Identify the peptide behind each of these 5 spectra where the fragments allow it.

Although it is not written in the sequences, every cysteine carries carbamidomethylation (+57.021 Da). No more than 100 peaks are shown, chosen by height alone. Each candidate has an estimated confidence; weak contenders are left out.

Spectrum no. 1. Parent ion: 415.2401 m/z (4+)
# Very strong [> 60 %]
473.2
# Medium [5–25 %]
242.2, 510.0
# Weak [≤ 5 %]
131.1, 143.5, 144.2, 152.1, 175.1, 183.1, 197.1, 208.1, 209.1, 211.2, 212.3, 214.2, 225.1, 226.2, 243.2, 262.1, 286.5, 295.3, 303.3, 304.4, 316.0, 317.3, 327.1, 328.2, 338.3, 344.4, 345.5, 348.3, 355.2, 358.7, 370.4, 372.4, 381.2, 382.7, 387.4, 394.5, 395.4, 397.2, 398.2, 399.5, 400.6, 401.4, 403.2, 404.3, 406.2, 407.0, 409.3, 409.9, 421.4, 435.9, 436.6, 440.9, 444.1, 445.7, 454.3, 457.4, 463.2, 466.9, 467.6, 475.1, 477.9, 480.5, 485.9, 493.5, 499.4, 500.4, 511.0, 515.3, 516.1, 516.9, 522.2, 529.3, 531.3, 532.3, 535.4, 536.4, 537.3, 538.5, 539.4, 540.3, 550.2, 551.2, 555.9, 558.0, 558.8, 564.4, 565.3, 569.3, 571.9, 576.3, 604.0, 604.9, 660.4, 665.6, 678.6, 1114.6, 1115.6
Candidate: LQPLHDLPNVLDKR (60%); other (40%)
Precursor neutral mass: 1656.931 Da
Fragment annotation:
| m/z | ion |
|---|---|
| 242.2 | b2 |
| 473.2 | y12³⁺ |
| 510.0 | y13-H2O³⁺ or y13-NH3³⁺ |
| 604.0 | y10²⁺ |

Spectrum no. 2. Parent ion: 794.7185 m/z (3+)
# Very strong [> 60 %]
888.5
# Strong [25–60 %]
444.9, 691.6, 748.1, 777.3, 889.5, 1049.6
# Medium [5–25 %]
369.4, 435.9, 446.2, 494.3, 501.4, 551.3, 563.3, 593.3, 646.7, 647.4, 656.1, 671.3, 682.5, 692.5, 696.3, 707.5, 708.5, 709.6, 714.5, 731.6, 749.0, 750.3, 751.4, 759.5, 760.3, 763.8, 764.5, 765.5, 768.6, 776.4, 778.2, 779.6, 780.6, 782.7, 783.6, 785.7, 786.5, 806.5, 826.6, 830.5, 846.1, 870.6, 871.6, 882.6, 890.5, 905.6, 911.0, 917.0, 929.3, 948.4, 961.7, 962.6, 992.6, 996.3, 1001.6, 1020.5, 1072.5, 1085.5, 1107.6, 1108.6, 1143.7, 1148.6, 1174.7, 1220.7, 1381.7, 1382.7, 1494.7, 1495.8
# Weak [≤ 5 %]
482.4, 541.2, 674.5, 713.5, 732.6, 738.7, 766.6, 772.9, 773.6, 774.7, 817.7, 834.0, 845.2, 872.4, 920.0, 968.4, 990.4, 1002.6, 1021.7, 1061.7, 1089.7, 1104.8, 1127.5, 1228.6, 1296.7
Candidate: VDGNTMIVMDSFALPVEGTETR (90%)
Calculated mass: 2381.1243 Da | Cleavages seen: 8 of 21 | Precursor neutral mass: 2381.134 Da | Order taken from the database: V1-T5, M6-I7, M9-F12, P15-V16, G18-R22
Fragment annotation:
| m/z | ion |
|---|---|
| 444.9 | y8²⁺ |
| 501.4 | y9²⁺ |
| 563.3 | y5 |
| 656.1 | b12²⁺ |
| 691.6 | b13²⁺ |
| 713.5 | b7-H2O |
| 748.1 | b14²⁺ |
| 777.3 | y14²⁺ |
| 826.6 | y15²⁺ |
| 830.5 | b8 |
| 846.1 | b16²⁺ |
| 870.6 | y8-H2O |
| 871.6 | y8-H2O 13C |
| 888.5 | y8 |
| 889.5 | y8 13C |
| 948.4 | y17²⁺ |
| 1001.6 | y9 |
| 1002.6 | y9 13C |
| 1072.5 | y10 |
| 1381.7 | b13 |
| 1382.7 | b13 13C |
| 1494.7 | b14 |
| 1495.8 | b14 13C |

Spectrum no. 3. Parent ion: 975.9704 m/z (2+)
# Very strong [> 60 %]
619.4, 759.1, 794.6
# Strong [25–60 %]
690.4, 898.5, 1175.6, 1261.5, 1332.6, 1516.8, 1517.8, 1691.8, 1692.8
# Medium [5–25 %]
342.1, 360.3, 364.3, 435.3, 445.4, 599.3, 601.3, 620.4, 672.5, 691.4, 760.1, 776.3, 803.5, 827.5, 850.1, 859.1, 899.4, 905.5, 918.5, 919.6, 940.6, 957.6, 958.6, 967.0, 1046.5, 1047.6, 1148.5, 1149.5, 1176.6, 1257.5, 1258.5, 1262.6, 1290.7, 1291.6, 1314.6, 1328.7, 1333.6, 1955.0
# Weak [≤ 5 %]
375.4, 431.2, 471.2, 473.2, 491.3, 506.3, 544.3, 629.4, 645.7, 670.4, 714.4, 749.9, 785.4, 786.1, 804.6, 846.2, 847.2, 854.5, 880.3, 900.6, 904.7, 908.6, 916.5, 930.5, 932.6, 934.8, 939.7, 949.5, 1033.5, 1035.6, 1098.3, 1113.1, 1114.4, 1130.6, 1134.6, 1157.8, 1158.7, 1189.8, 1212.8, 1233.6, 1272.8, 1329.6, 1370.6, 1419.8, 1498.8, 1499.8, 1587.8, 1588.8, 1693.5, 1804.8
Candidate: SFEAPEDEKDIAPFDLK (99%)
Calculated mass: 1949.9258 Da | Cleavages seen: 14 of 16 | Precursor neutral mass: 1949.926 Da | Order taken from the database: P13-D15
Fragment annotation:
| m/z | ion |
|---|---|
| 364.3 | b3 |
| 435.3 | b4 |
| 601.3 | y5-H2O |
| 619.4 | y5 |
| 620.4 | y5 13C |
| 690.4 | y6 |
| 691.4 | y6 13C |
| 759.1 | y13²⁺ |
| 776.3 | b7 |
| 794.6 | y14²⁺ |
| 803.5 | y7 |
| 804.6 | y7 13C |
| 850.1 | y15-H2O²⁺ |
| 859.1 | y15²⁺ |
| 918.5 | y8 |
| 919.6 | y8 13C |
| 932.6 | y16²⁺ |
| 967.0 | prec-H2O²⁺ |
| 1033.5 | b9 |
| 1046.5 | y9 |
| 1047.6 | y9 13C |
| 1130.6 | b10-H2O |
| 1148.5 | b10 |
| 1149.5 | b10 13C |
| 1175.6 | y10 |
| 1176.6 | y10 13C |
| 1233.6 | a11 |
| 1261.5 | b11 |
| 1262.6 | b11 13C |
| 1290.7 | y11 |
| 1291.6 | y11 13C |
| 1314.6 | b12-H2O |
| 1332.6 | b12 |
| 1333.6 | b12 13C |
| 1419.8 | y12 |
| 1498.8 | y13-H2O |
| 1516.8 | y13 |
| 1517.8 | y13 13C |
| 1587.8 | y14 |
| 1588.8 | y14 13C |
| 1691.8 | b15 |
| 1692.8 | b15 13C |
| 1804.8 | b16 |

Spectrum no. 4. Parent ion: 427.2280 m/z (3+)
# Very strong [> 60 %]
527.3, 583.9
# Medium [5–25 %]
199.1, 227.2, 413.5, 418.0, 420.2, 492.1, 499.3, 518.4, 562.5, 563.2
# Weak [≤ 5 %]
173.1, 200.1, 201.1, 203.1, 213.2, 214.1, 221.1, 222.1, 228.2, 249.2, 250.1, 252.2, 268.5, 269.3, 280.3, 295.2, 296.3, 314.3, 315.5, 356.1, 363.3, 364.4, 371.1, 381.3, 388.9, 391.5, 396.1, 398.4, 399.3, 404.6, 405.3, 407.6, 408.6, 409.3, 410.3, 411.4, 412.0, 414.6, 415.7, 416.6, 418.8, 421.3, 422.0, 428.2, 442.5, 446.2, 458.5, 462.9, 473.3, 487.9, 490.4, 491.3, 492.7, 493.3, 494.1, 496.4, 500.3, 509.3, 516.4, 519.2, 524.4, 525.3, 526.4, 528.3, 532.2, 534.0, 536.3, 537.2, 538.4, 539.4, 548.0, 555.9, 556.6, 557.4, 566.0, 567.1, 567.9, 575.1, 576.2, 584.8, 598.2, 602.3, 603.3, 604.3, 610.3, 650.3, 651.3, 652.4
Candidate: ILECIDFNKK (99%)
Calculated mass: 1278.6642 Da | Cleavages seen: 4 of 9 | Precursor neutral mass: 1278.662 Da | Order taken from the database: C4-I5, D6-K10
Fragment annotation:
| m/z | ion |
|---|---|
| 199.1 | a2 |
| 227.2 | b2 |
| 462.9 | y7²⁺ |
| 518.4 | y4-H2O or y8-H2O²⁺ |
| 527.3 | y8²⁺ |
| 583.9 | y9²⁺ |
| 651.3 | y5 |

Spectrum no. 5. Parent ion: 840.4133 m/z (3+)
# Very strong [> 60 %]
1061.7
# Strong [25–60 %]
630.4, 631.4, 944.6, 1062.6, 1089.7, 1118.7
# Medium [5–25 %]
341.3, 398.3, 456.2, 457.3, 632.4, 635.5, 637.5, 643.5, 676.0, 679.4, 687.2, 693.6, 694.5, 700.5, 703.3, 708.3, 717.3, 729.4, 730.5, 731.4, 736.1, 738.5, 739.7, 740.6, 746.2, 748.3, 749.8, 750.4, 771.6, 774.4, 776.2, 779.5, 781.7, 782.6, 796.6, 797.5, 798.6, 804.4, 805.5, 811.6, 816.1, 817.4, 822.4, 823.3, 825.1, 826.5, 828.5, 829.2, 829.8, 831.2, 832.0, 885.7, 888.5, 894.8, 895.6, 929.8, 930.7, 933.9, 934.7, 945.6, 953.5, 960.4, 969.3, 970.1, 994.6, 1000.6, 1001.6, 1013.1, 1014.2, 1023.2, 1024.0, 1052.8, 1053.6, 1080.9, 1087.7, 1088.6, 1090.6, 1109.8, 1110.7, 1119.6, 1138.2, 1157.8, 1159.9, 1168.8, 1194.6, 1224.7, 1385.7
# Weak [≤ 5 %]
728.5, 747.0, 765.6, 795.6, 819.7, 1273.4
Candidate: SPVNPSASQTYNWSDFTHLVIR (99%)
Calculated mass: 2518.2241 Da | Cleavages seen: 10 of 21 | Precursor neutral mass: 2518.218 Da | Order taken from the database: P2-V3, S6-Q9, Y11-W13, T17-R22
Fragment annotation:
| m/z | ion |
|---|---|
| 398.3 | b4 |
| 738.5 | y6 |
| 776.2 | y12²⁺ |
| 811.6 | y21³⁺ |
| 826.5 | y13²⁺ |
| 885.7 | y7 |
| 1000.6 | y8 |
| 1013.1 | y17²⁺ |
| 1061.7 | y18²⁺ |
| 1087.7 | y9 |
| 1118.7 | y19²⁺ |

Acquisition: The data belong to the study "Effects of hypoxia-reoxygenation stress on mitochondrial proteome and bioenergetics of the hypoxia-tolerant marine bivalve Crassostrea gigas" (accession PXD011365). Taxonomy: Magallana gigas. Enzyme used for proteolysis: trypsin. Fragment tolerance: 0.5 m/z.